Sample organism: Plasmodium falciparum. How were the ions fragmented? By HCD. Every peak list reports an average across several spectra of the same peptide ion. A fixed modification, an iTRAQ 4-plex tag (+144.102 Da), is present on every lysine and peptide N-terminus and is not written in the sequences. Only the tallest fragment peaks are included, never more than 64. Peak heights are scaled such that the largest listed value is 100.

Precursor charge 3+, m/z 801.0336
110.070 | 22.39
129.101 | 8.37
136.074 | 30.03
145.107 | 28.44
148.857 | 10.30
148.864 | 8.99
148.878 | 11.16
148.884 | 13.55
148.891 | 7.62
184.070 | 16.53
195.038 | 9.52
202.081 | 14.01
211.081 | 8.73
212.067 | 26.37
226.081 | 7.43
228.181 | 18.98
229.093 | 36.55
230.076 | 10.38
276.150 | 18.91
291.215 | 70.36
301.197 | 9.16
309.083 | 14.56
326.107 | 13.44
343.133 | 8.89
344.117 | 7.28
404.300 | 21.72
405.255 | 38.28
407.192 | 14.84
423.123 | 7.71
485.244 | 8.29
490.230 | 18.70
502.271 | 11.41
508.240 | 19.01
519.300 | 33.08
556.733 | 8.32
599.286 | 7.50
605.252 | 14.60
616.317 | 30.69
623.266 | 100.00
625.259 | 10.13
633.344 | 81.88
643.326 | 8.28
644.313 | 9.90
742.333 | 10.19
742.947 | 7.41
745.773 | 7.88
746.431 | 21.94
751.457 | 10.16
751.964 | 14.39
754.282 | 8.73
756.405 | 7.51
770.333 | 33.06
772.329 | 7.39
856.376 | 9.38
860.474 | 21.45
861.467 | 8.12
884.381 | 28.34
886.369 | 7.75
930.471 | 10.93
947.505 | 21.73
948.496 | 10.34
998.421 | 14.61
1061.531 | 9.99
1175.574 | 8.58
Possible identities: {"MMTDFNNNNNNSNINNNK": "99%"}
Mods: only the fixed ones | Calculated mass: 2400.0790 Da | Residues whose order the peaks leave open: none
Annotation: 291.215 is y1, 405.255 is y2, 519.300 is y3, 633.344 is y4, 746.431 is y5, 860.474 is y6, 947.505 is y7, 1061.531 is y8, 1175.574 is y9, 276.150 is b1, 407.192 is b2, 508.240 is b3, 623.266 is b4, 770.333 is b5, 884.381 is b6, 998.421 is b7, 502.271 is y3-NH3, 616.317 is y4-NH3, 930.471 is y7-NH3, 490.230 is b3-H2O, 605.252 is b4-H2O, 742.333 is a5, 856.376 is a6, 184.070 is int NS-H2O, 202.081 is int NS, 229.093 is int NN, 343.133 is int NNN, 145.107 is tag ion, 861.467 is y6 iso1, 948.496 is y7 iso1